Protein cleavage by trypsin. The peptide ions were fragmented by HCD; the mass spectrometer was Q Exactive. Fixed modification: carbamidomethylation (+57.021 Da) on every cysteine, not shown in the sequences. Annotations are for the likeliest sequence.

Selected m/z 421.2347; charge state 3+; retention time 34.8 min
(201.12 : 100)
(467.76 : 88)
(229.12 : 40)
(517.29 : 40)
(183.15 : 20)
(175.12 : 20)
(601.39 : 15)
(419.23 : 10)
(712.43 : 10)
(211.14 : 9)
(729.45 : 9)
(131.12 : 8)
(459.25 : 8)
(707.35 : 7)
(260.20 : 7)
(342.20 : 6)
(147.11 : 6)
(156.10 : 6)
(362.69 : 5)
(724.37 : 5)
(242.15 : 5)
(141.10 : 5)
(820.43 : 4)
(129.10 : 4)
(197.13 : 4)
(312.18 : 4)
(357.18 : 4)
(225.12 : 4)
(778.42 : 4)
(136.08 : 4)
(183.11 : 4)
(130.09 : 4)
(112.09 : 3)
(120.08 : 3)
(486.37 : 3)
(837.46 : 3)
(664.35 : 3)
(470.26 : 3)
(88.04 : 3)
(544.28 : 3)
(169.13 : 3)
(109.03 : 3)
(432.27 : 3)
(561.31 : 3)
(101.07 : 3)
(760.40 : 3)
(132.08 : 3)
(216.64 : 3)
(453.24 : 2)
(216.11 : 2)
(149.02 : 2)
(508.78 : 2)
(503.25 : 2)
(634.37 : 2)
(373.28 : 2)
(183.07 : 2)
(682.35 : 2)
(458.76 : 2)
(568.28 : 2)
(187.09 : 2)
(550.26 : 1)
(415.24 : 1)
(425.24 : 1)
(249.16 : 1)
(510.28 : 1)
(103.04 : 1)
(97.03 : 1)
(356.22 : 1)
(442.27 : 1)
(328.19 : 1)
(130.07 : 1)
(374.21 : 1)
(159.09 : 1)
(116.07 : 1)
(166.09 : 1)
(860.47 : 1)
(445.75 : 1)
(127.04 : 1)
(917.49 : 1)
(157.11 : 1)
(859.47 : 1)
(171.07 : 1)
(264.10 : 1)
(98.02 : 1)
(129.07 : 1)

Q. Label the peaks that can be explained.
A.
88.04  a1
112.09  immonium R-NH3
136.08  immonium Y
157.11  y1-H2O
169.13  int VP-CO
175.12  y1
183.15  int PL-CO
197.13  int VP
201.12  a2
211.14  int PL
216.64  y3++
229.12  b2
312.18  y7+++
328.19  b3
362.69  y5++
374.21  int PLY
415.24  y3-NH3
419.23  y6++
425.24  b4
432.27  y3
458.76  y7-H2O++
459.25  y7-NH3++
467.76  y7++
503.25  int PLYE
508.78  y8-NH3++
517.29  y8++
550.26  int YETR
561.31  y4
707.35  y5-NH3
724.37  y5
760.40  int PLYETR
820.43  y6-NH3
837.46  y6
917.49  y7-NH3

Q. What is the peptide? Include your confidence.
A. DIVPLYETRR [99%]
Likely also present: LQDLIIK (2+), giving y1 147.11, b2 242.15, y2 260.20, b3 357.18, y3 373.28, b4 470.26, y4 486.37, y5 601.39, y6 729.45